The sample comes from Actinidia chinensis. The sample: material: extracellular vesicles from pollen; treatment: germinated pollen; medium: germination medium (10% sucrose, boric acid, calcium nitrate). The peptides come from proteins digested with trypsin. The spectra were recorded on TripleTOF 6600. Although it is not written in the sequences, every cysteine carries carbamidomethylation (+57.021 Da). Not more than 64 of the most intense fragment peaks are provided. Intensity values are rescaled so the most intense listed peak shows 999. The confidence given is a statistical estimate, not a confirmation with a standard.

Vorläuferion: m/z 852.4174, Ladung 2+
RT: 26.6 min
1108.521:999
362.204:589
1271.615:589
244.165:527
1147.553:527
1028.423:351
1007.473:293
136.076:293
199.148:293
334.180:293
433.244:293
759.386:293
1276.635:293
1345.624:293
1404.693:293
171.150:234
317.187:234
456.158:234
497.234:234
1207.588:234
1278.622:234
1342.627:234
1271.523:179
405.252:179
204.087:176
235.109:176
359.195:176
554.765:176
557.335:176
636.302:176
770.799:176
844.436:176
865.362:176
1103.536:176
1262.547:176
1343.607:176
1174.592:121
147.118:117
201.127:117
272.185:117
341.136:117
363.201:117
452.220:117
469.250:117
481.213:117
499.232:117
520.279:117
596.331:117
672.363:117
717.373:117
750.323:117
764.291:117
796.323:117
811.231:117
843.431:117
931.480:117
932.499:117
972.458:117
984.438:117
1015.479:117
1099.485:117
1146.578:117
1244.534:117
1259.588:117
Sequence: VVYAYTTM(+15.99)SDVVDPK
Certainty: confident
Not ruled out: n/a
Elemental formula: C76H118N16O26S; Calculated mass: 1702.8124 Da; Cleavages seen: 10 of 14; From protein: Pectinesterase (CEY00_Acc02758, A0A2R6RR27); Position in protein: 282-296; Organism: Actinidia chinensis; Observed mass: 1702.820 Da
Peaks accounted for:
1108.521: y10
362.204: b3
244.165: y2
1007.473: y9
136.076: Y immonium
199.148: b2
334.180: int(VYA)
433.244: b4
759.386: y7
1345.624: b12
171.150: a2
1207.588: y11-CH4SO
1278.622: y12-CH4SO
1342.627: y12
405.252: a4
359.195: y3
554.765: y10(2+)
557.335: y5
636.302: y11(2+)
672.363: y6